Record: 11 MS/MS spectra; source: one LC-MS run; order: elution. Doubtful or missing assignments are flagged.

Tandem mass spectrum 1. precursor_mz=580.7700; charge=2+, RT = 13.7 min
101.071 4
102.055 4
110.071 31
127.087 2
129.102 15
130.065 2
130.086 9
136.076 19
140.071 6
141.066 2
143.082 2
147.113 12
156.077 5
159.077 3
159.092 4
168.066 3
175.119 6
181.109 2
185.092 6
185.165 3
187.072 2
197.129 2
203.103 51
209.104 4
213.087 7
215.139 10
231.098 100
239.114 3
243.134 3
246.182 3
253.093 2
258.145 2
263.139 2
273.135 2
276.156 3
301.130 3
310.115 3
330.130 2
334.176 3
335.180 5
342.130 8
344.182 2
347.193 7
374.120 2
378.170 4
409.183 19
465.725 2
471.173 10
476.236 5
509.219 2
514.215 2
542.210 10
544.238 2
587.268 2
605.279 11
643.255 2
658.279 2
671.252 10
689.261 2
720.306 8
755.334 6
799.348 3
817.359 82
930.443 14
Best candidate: EIYPNGTETH, probability 50%
Annotation: 156.077 y1, 544.238 y5, 658.279 y6, 755.334 y7, 378.170 y7(2+), 243.134 b2, 239.114 y2-18, 102.055 a1, 215.139 a2, 110.071 immonium H, 136.076 immonium Y

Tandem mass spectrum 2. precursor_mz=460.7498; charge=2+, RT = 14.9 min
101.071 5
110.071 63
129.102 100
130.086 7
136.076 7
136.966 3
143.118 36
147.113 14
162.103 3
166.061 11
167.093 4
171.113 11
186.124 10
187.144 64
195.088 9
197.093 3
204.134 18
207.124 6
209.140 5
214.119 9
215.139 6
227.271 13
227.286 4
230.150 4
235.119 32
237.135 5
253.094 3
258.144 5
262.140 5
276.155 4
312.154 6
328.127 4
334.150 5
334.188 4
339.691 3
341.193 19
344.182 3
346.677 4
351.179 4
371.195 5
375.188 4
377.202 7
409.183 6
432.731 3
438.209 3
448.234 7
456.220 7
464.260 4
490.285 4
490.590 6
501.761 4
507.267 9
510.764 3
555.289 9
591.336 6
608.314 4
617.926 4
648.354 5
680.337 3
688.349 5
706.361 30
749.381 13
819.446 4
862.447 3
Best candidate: TLDTLTEK, probability 99%
Annotation: 147.113 y1, 276.155 y2, 377.202 y3, 490.285 y4, 591.336 y5, 706.361 y6, 819.446 y7, 215.139 b2, 129.102 y1-18, 130.086 y1-17, 258.144 y2-18, 237.135 y4-17(2+), 688.349 y6-18, 312.154 b3-18, 187.144 a2, 344.182 int(LTE)

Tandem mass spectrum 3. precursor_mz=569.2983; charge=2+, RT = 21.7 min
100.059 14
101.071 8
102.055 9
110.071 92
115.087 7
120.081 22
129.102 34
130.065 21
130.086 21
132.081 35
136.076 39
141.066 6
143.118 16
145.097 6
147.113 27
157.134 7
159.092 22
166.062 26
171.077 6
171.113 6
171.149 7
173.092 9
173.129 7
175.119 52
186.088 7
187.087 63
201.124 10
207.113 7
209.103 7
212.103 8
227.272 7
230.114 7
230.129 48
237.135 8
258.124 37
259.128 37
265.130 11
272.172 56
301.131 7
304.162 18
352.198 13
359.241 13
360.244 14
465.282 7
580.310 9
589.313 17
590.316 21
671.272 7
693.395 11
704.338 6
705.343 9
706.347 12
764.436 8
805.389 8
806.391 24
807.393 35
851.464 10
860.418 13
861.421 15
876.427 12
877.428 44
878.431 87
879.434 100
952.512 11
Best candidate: ANTSALLYER, probability 90%
Annotation: 175.119 y1, 304.162 y2, 580.310 y4, 693.395 y5, 764.436 y6, 851.464 y7, 952.512 y8, 186.088 b2, 102.055 immonium E, 136.076 immonium Y

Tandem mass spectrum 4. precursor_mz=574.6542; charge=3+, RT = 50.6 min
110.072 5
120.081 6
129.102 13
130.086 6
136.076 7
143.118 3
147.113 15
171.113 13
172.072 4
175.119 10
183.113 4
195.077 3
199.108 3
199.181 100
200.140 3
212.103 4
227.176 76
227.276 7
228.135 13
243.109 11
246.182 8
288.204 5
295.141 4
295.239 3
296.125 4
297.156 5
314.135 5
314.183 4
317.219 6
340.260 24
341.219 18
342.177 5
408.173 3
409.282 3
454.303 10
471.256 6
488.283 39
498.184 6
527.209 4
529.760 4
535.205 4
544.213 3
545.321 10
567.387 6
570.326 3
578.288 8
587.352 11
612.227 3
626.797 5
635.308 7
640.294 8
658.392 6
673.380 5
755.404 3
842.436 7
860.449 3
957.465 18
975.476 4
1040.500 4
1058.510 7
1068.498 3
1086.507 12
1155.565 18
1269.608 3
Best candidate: none found

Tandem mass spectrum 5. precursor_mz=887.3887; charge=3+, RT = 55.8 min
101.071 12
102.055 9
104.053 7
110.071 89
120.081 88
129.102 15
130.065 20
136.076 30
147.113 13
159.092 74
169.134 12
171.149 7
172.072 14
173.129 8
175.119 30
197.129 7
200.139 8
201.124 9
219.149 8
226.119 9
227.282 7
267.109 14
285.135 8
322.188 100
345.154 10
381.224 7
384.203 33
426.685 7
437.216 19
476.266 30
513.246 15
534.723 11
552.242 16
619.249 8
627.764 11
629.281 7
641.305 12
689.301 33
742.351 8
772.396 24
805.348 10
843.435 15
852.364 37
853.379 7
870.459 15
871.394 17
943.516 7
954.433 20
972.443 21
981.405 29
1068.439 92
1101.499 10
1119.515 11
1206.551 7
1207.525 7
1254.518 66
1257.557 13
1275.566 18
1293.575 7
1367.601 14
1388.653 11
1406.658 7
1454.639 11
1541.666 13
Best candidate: VFHEQTETFSSLWSEYHDDFR, probability 90%
Annotation: 175.119 y1, 322.188 y2, 437.216 y3, 552.242 y4, 689.301 y5, 345.154 y5(2+), 852.364 y6, 426.685 y6(2+), 981.405 y7, 1068.439 y8, 534.723 y8(2+), 1254.518 y9, 627.764 y9(2+), 1367.601 y10, 1454.639 y11, 1541.666 y12, 1207.525 y19(2+), 805.348 y19(3+), 384.203 b3, 513.246 b4, 641.305 b5, 742.351 b6, 871.394 b7, 972.443 b8, 1119.515 b9, 1206.551 b10, 1293.575 b11, 1406.658 b12, 619.249 y9-17(2+), 853.379 b7-18, 954.433 b8-18, 1101.499 b9-18, 1275.566 b11-18, 1388.653 b12-18, 219.149 a2, 173.129 int(SL-28), 201.124 int(SL), 267.109 int(HE), 285.135 int(FH), 101.071 immonium Q, 102.055 immonium E, 110.071 immonium H, 120.081 immonium F, 136.076 immonium Y, 159.092 immonium W

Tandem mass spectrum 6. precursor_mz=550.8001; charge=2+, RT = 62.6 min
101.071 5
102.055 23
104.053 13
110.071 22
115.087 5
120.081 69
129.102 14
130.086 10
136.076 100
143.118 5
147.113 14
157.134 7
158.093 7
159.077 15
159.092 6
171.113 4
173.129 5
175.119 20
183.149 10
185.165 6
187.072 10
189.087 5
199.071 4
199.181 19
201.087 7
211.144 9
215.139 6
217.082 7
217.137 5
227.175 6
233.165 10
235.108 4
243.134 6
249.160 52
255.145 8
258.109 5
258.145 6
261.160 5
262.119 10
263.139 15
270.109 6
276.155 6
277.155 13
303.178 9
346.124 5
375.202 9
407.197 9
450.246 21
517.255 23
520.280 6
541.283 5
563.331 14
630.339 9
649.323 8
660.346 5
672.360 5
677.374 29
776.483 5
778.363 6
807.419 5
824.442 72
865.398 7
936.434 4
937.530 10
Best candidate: YLFNLFAGR, probability 99%
Annotation: 175.119 y1, 303.178 y3, 450.246 y4, 563.331 y5, 677.374 y6, 824.442 y7, 937.530 y8, 277.155 b2, 158.093 y1-17, 660.346 y6-17, 807.419 y7-17, 249.160 a2, 233.165 int(LF-28), 261.160 int(LF), 262.119 int(FN), 375.202 int(LFN), 120.081 immonium F, 136.076 immonium Y

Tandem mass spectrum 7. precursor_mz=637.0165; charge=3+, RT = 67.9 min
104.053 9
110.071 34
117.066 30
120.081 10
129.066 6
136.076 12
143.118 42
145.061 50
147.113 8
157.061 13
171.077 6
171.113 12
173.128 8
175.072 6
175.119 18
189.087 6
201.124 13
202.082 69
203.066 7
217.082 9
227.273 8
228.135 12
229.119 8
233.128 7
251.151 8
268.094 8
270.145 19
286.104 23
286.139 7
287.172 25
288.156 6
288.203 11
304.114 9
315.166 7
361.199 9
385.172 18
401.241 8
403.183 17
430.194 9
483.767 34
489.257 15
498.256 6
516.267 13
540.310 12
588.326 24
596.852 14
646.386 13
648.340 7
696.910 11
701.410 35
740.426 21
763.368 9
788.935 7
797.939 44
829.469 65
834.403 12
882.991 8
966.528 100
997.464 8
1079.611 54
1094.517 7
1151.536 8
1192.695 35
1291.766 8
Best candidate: SGGLDSTVLLHQLVQWR, probability 99%
Annotation: 175.119 y1, 361.199 y2, 489.257 y3, 588.326 y4, 701.410 y5, 829.469 y6, 966.528 y7, 483.767 y7(2+), 1079.611 y8, 540.310 y8(2+), 1192.695 y9, 596.852 y9(2+), 1291.766 y10, 646.386 y10(2+), 696.910 y11(2+), 740.426 y12(2+), 797.939 y13(2+), 882.991 y15(2+), 145.061 b2, 202.082 b3, 315.166 b4, 430.194 b5, 788.935 y13-18(2+), 117.066 a2, 287.172 a4, 143.118 int(GL-28), 171.077 int(ST-18), 171.113 int(GL), 173.128 int(TV-28), 175.072 int(DS-28), 189.087 int(ST), 201.124 int(TV), 203.066 int(DS), 228.135 int(VQ), 229.119 int(LD), 251.151 int(LH), 270.145 int(STV-18), 286.104 int(DST-18), 286.139 int(GLD), 288.156 int(STV), 304.114 int(DST), 401.241 int(STVL), 403.183 int(DSTV), 110.071 immonium H

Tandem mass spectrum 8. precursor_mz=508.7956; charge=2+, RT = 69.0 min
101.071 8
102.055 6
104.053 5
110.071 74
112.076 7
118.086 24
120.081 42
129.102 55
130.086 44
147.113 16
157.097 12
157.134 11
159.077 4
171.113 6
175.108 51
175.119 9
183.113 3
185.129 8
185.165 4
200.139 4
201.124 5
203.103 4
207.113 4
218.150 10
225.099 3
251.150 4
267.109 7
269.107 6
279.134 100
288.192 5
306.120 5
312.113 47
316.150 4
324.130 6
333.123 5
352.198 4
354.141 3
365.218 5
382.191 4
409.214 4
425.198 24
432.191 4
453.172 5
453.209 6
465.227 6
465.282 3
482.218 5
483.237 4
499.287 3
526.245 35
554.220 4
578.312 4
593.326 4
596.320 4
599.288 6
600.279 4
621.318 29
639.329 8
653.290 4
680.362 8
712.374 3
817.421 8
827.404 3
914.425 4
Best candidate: ALLNSMVIGV, probability 75%
Annotation: 118.086 y1, 175.108 y2, 288.192 y3, 185.129 b2, 499.287 b5, 157.097 y2-18, 712.374 b7-17, 157.134 a2, 104.053 immonium M

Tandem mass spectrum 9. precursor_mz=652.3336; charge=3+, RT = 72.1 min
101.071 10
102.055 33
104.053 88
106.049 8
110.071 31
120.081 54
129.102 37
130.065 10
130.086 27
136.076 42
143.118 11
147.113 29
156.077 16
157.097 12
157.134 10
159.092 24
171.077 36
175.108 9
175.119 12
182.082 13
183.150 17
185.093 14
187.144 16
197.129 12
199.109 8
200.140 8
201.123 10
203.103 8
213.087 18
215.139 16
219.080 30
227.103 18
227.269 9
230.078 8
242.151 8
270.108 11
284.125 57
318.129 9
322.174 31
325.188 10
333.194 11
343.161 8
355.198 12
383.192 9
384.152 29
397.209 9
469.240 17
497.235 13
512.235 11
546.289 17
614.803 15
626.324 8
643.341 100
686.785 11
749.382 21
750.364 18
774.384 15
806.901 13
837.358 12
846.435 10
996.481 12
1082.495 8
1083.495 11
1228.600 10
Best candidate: unidentified

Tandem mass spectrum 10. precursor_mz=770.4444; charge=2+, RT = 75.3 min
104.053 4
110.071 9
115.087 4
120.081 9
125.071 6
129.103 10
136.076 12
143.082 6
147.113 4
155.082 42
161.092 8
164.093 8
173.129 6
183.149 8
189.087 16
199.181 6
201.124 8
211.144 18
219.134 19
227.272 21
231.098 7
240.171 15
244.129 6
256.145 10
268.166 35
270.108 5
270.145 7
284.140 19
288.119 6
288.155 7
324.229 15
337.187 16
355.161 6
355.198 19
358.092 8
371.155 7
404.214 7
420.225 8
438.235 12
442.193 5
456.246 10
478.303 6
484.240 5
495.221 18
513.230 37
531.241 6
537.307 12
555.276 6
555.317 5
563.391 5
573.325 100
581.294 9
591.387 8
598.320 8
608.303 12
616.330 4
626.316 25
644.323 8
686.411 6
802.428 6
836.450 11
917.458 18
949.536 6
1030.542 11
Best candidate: AATEGTIPLIPGISTV, probability 90%
Annotation: 219.134 y2, 573.325 y6, 686.411 y7, 143.082 b2, 244.129 b3, 531.241 b6, 644.323 b7, 201.124 y2-18, 288.155 y3-18, 555.317 y6-18, 125.071 b2-18, 355.161 b4-18, 513.230 b6-18, 626.316 b7-18, 836.450 b9-18, 949.536 b10-18, 115.087 a2, 616.330 a7, 268.166 int(IPG), 270.108 int(TEG-18), 288.119 int(TEG), 324.229 int(IPL), 355.198 int(PGIS), 456.246 int(PGIST), 478.303 int(PLIPG), 591.387 int(PLIPGI)

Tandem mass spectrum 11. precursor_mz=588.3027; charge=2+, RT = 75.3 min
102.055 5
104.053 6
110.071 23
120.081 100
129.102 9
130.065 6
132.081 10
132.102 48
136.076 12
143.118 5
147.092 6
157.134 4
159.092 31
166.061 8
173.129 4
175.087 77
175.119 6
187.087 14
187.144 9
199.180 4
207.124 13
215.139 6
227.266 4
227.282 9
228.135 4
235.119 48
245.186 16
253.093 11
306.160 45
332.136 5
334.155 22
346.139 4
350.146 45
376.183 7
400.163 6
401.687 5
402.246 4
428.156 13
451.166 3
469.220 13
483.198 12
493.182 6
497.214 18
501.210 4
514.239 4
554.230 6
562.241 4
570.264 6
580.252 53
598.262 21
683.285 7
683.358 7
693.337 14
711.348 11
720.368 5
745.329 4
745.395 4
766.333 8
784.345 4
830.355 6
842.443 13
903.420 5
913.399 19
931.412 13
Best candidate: FWPHDFTLL, probability 90%
Annotation: 132.102 y1, 245.186 y2, 745.395 y6, 842.443 y7, 334.155 b2, 830.355 b6, 931.412 b7, 913.399 b7-18, 306.160 a2, 903.420 a7, 350.146 int(PHD), 400.163 int(HDF), 497.214 int(PHDF), 501.210 int(HDFT), 598.262 int(PHDFT), 711.348 int(PHDFTL), 110.071 immonium H, 120.081 immonium F, 159.092 immonium W

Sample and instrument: The enzyme used for digestion was trypsin. Fragmentation | HCD.